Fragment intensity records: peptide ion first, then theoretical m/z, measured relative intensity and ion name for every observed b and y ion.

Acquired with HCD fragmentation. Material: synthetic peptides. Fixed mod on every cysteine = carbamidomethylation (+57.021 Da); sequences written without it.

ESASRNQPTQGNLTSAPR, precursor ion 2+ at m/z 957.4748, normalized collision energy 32
175.12 14 y1
272.17 17 y2
343.21 7 y3
430.24 10 y4
645.30 10 b6
773.35 17 b7
892.95 100 y17^2
943.50 9 y9
1099.51 6 b10
1141.60 64 y11
1269.65 8 y12
1383.66 25 b13
1383.70 25 y13
1642.78 18 b16

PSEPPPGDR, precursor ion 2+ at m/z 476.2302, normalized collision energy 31
175.12 11 y1
185.09 16 b2
271.14 28 y5^2
314.13 17 b3
319.67 52 y6^2
427.70 9 y8^2
444.22 14 y4
541.27 34 y5
638.33 100 y6
767.37 17 y7
854.40 29 y8

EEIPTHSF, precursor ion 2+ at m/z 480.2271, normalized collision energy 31
166.09 9 y1
253.12 7 y2
259.09 58 b2
294.64 47 y5^2
390.18 49 y3
491.22 18 y4
570.28 21 b5
588.28 100 y5
701.36 15 y6

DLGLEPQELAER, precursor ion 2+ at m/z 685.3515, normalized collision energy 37
175.12 12 y1
229.12 32 b2
286.14 48 b3
304.16 2 y2
375.20 6 y3
399.22 3 b4
421.72 9 y7^2
488.28 11 y4
528.27 1 b5
617.33 9 y5
745.38 7 y6
842.44 100 y7
971.48 23 y8
1084.56 4 y9
1141.58 15 y10

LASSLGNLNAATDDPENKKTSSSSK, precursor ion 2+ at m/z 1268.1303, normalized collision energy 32
185.13 5 b2
321.18 6 y3
359.19 3 b4
408.21 6 y4
495.24 14 y5
596.29 21 y6
643.34 8 b7
724.38 22 y7
756.43 11 b8
852.48 10 y8
870.47 7 b9
890.42 6 y17^2
941.51 8 b10
946.96 3 y18^2
966.52 11 y9
1003.98 4 y19^2
1012.54 4 b11
1032.50 11 y20^2
1064.53 4 b21^2
1089.04 3 y21^2
1132.55 3 y22^2
1176.07 8 y23^2
1192.62 100 y11
1228.62 4 b13
1307.64 23 y12
1343.64 10 b14
1422.67 7 y13
1523.72 16 y14
1594.76 14 y15
1665.79 11 y16
1779.84 12 y17

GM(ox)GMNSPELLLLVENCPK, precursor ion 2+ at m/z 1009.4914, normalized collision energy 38
147.11 19 y1
205.06 33 b2
244.17 100 y2
262.09 31 b3
393.13 17 b4
404.20 60 y3
518.24 61 y4
594.20 6 b6
647.28 83 y5
746.35 74 y6
859.43 61 y7
972.52 42 y8
1085.60 29 y9
1198.69 13 y10
1424.78 27 y12
1511.81 3 y13

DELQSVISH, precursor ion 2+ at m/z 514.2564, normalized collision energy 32
156.08 75 y1
243.11 71 y2
245.08 100 b2
356.19 27 y3
358.16 10 b3
455.26 10 y4
542.29 56 y5
670.35 30 y6
783.44 21 y7

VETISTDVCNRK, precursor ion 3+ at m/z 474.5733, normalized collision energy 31
147.11 5 y1
229.12 47 b2
303.21 2 y2
330.17 7 b3
338.68 17 y5^2
396.20 9 y6^2
417.26 8 y3
443.25 2 b4
446.72 15 y7^2
490.23 91 y8^2
546.78 30 y9^2
577.29 31 y4
597.30 64 y10^2
661.82 26 y11^2
676.36 31 y5
791.38 30 y6
892.43 26 y7
979.46 100 y8
1092.55 6 y9

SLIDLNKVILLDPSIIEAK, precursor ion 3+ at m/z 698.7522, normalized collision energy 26
147.11 7 y1
201.12 39 b2
218.15 5 y2
314.21 11 b3
347.19 3 y3
379.23 38 y7^2
392.73 2 b7^2
429.23 3 b4
436.74 5 y8^2
442.27 7 b8^2
460.28 6 y4
498.81 7 b9^2
542.32 2 b5
555.35 10 b10^2
573.36 3 y5
611.89 2 b11^2
656.36 7 b6
660.39 9 y6
757.45 100 y7
776.97 5 y14^2
784.46 10 b7
833.51 5 y15^2
872.47 60 y8
883.52 36 b8
947.57 36 y17^2
985.56 43 y9
996.61 48 b9
1098.64 26 y10
1109.69 24 b10
1211.72 10 y11
1222.78 2 b11
1337.80 8 b12

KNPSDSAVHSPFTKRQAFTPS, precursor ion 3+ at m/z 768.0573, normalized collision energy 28
106.05 1 y1
203.10 38 y2
243.15 15 b2
304.15 6 y3
468.73 7 b9^2
512.25 12 b10^2
542.26 4 b5
560.77 1 b11^2
634.31 1 b12^2
640.34 9 y11^2
683.86 8 y12^2
700.33 2 b7
752.39 6 y13^2
799.39 6 b8
801.92 1 y14^2
806.42 3 y7
826.93 1 b15^2
837.44 2 y15^2
880.96 10 y16^2
926.48 1 b17^2
934.51 1 y8
936.45 4 b9
938.47 3 y17^2
981.99 5 y18^2
1000.01 6 b18^2
1023.49 5 b10
1030.51 100 y19^2
1035.56 2 y9
1050.53 19 b19^2
1087.53 24 y20^2
1279.68 11 y11
1366.71 4 y12
1503.77 2 y13

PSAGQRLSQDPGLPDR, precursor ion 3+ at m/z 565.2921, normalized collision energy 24
175.12 9 y1
185.09 16 b2
194.10 1 y3^2
256.13 4 b3
299.16 1 b6^2
313.15 1 b4
327.68 22 y6^2
355.70 2 b7^2
385.20 3 y7^2
387.20 11 y3
399.22 2 b8^2
441.21 1 b5
463.25 7 b9^2
500.28 1 y4
520.76 100 b10^2
557.30 8 y5
569.29 2 b11^2
597.31 1 b6
597.80 5 b12^2
627.33 3 y11^2
654.36 85 y6
691.36 3 y12^2
710.39 2 b7
719.87 22 y13^2
755.39 61 y14^2
760.38 8 b15^2
769.38 5 y7
797.43 1 b8
798.91 78 y15^2
897.44 1 y8
925.48 3 b9
984.47 1 y9
1040.51 9 b10